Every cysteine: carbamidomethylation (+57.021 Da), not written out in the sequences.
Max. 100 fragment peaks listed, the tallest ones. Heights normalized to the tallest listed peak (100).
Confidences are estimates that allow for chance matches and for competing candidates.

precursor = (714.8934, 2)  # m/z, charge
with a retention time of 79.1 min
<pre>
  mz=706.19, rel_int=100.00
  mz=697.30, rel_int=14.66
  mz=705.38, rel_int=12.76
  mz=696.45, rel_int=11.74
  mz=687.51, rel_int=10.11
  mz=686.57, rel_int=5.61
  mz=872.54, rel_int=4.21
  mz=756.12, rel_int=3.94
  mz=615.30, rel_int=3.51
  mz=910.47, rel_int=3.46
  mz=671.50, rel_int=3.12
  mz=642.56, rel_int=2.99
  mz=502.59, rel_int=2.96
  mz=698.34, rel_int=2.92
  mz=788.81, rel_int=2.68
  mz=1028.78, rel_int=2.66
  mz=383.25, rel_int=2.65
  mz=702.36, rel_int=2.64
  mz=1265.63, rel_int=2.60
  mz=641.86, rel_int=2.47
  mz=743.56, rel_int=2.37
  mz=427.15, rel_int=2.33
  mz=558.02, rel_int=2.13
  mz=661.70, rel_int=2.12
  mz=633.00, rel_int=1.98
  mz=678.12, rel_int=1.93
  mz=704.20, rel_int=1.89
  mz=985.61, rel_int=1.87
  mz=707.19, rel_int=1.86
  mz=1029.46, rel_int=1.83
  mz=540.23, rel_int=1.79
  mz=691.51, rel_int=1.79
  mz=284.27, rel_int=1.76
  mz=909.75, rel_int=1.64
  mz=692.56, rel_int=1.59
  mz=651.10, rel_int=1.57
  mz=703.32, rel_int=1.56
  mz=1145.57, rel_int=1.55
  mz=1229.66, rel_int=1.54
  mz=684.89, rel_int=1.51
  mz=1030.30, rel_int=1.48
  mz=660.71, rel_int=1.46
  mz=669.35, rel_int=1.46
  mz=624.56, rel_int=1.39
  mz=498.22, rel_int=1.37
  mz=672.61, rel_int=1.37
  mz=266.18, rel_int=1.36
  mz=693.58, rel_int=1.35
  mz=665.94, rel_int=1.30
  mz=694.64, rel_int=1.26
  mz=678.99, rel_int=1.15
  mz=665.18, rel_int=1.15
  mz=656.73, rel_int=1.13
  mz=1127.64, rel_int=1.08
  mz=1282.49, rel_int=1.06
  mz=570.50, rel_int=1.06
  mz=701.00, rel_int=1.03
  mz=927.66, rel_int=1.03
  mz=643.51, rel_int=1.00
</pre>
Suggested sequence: QADEIEQILVHK(+6.02) (0.99)
Precursor error: +0.5 ppm
Bonds covered: 4 of 11
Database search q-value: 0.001
Taxon: Saccharomyces cerevisiae
Neutral mass: 1427.772 Da
Matched peaks:
mz,ion
502.59,y4
743.56,y6
872.54,y7
558.02,y9 2+
686.57,b6
427.15,b4-NH3
910.47,b8-NH3
706.19,precursor-H2O 2+

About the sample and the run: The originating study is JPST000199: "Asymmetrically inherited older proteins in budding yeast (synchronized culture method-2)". Species: Saccharomyces cerevisiae. Sample conditions: run type: fraction series; material: daughter cells; time: one synchronized cell cycle from virgin G1 cells; fraction: 6. Cleavage enzyme: trypsin. What were the spectra measured on? LTQ Orbitrap. Fragment masses are of low resolution, good to about 0.5 m/z.